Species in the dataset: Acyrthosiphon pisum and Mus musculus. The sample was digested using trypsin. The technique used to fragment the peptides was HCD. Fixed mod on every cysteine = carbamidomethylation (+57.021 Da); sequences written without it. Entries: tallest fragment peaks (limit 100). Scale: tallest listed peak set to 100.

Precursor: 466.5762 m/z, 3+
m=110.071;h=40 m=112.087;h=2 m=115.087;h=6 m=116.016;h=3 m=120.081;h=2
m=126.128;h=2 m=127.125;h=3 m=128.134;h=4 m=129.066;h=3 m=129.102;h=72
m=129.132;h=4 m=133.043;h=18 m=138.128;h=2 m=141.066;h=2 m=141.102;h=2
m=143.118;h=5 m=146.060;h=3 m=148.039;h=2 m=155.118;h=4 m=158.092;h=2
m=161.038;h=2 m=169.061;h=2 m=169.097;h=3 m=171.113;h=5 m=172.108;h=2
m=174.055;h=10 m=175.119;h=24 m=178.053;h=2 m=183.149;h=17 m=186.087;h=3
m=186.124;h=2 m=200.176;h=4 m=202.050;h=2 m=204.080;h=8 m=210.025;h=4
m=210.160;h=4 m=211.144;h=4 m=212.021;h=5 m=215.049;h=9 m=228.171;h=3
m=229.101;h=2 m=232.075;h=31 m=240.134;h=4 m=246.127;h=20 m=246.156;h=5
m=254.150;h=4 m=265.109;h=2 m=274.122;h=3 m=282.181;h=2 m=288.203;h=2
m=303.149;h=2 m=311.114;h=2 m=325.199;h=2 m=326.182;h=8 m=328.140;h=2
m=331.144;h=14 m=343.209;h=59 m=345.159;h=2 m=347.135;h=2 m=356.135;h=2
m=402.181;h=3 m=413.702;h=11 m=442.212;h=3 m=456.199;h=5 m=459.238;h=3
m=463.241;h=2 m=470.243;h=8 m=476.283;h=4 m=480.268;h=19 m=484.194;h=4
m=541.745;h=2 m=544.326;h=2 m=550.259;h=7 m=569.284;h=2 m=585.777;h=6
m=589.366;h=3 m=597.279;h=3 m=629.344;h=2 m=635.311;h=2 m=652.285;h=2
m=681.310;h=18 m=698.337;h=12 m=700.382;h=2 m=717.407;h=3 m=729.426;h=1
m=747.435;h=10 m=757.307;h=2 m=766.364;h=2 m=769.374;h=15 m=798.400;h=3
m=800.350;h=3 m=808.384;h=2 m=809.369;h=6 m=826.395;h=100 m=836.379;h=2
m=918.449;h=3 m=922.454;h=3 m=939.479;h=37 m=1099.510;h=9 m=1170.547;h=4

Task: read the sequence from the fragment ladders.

The precursor at m/z 466.5762, charge 3+, has a neutral mass of 1396.707 Da.

y ladder as read from the C-terminus, with water plus a proton (19.018) as the base:
y1 175.119: +156.101 = R
y2 246.156: +71.037 = A
y3 343.209: +97.053 = P
y4 480.268: +137.059 = H
y? 698.337: +218.069 = a gap, perhaps A + M(+15.99), or M + S
y? 769.374: +71.037 = A
y? 826.395: +57.021 = G
y? 939.479: +113.084 = L/I
y? 1099.510: +160.031 = C(+57.02)
y? 1170.547: +71.037 = A
Difference between MH+ and the last y ion: 227.17 = a gap, perhaps K + V

b ions, from the N-terminus, starting at a proton (1.007):
b2 228.171: +227.164 = a gap, perhaps K + V
b4 459.238: +231.067 = a gap, perhaps A + C(+57.02)
b6 629.344: +170.106 = a gap, perhaps A + V, or G + L/I
b7 700.382: +71.038 = A
b? 918.449: +218.067 = a gap, perhaps A + M(+15.99), or M + S

That gives {227.164}ACLGA{218.067}HPAR; these steps do not settle the rest. Each L may be isoleucine.

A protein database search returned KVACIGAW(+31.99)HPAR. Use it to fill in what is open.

The gap of 227.164 is KV, calculated 227.163.
The gap of 218.067 is W(+31.99), calculated 218.069.
The whole peptide comes to 1396.703 Da, against 1396.707 measured.

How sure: 90%
Peak labels: y7 826.395, y3 343.209, immonium H 110.071, y8 939.479, internal AC 232.075, y1 175.119, internal CI-CO 246.127, y4 480.268, immonium C(cam) 133.043, y5-NH3 681.310, y6 769.374, internal VAC 331.144, y5 698.337, y7²⁺ 413.702, y9 1099.510, internal AC-CO 204.080, y8²⁺ 470.243, y3-NH3 326.182, y9²⁺ 550.259, y7-NH3 809.369, y10²⁺ 585.777, internal VA-CO 143.118, y2 246.156, internal VA 171.113, y10 1170.547, internal GAW(+31.99)H 484.194, a2 200.176, b2-H2O 210.160, b2-NH3 211.144, b4 459.238, internal CI 274.122, internal ACIG 402.181, y8-NH3 922.454, b2 228.171, b4-NH3 442.212, internal GA 129.066, b8 918.449, internal PA 169.097, internal ACI 345.159, y3²⁺ 172.108, y3-H2O 325.199, y9-NH3²⁺ 541.745, y1-NH3 158.092, b7 700.382, internal W(+31.99)H-CO 328.140, internal W(+31.99)H 356.135, b3-NH3 282.181, immonium R-NH3 112.087, b6 629.344, internal GAW(+31.99) 347.135, y11²⁺ 635.311, b3-H2O²⁺ 141.102, y4-NH3 463.241